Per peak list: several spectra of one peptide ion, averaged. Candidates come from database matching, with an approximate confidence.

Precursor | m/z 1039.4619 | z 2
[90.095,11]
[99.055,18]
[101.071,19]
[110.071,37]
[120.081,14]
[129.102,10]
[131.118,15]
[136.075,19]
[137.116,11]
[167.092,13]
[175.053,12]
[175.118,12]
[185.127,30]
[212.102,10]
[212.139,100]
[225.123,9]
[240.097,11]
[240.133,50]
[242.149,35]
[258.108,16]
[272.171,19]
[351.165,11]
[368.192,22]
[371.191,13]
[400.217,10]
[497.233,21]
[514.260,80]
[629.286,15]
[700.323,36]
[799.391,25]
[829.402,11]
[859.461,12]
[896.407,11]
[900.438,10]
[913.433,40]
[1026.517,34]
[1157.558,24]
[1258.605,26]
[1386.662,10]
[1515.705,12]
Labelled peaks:
* 258.108 = y1-NH3
* 101.071 = imm(Q)
Call: (succ)-MIQEQTMLNVADNSGAR(succ) (prob. 60%) or something unlisted (prob. 40%)

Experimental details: In terms of species, the sample is from Escherichia coli. Fragmentation was done with HCD.